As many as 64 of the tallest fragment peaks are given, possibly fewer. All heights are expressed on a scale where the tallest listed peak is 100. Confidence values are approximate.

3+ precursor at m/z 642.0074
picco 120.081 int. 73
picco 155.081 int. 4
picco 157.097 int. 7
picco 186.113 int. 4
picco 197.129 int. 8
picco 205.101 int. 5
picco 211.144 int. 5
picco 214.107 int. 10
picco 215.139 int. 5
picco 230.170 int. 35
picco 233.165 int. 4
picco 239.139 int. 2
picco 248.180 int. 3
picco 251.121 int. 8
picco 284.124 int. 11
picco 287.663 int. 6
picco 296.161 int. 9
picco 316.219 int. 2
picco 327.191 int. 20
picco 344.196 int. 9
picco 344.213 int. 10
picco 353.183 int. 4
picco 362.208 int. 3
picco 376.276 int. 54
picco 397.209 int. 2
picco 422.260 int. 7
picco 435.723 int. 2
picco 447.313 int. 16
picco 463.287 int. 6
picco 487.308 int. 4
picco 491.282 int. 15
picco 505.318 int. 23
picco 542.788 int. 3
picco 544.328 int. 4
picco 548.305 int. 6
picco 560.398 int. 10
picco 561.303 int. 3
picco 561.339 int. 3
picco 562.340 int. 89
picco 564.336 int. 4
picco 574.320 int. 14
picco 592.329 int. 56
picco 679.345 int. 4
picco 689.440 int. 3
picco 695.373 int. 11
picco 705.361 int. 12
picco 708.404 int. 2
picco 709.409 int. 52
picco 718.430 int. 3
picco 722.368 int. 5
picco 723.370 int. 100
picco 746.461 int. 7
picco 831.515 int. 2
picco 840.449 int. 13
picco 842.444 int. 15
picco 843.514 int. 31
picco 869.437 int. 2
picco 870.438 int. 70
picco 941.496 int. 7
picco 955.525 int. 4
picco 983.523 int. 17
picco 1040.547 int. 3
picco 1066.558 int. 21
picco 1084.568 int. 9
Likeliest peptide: (+229.16)-NFTMFLTMFGEK(+229.16)
How sure: high, 99%
Other contenders: none
Molecular formula: C84[13C]8H140N16[15N]2O22S2 | Theoretical neutral mass: 1923.0040 Da | Cleavages seen: 11 of 11 | Neutral mass: 1923.000 Da | Termini: one end was not made by the enzyme
Assigned peaks: 376.276 [y1+], 505.318 [y2+], 562.340 [y3+], 709.409 [y4+], 840.449 [y5+], 941.496 [y6+], 344.213 [b1+], 491.282 [b2+], 592.329 [b3+], 723.370 [b4+], 870.438 [b5+], 983.523 [b6+], 1084.568 [b7+], 487.308 [y2-H2O+], 544.328 [y3-H2O+], 574.320 [b3-H2O+], 705.361 [b4-H2O+], 1066.558 [b7-H2O+], 316.219 [a1+], 463.287 [a2+], 564.336 [a3+], 695.373 [a4+], 842.444 [a5+], 955.525 [a6+], 197.129 [int. LT-H2O], 215.139 [int. LT], 344.196 [int. FLT-H2O], 362.208 [int. FLT], 120.081 [imm F], 230.170 [intact tag]

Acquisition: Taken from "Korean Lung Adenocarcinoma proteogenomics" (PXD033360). The origin of the sample is Homo sapiens. Recorded for this sample: material: lung tissue; clinical group: never-smoker lung adenocarcinoma without EGFR or ALK alteration; extract: tryptic peptides, high-pH reversed-phase fraction, global proteome; fraction: 9. enzyme=trypsin. The fragmentation method was HCD, and the measurements were made on Q Exactive.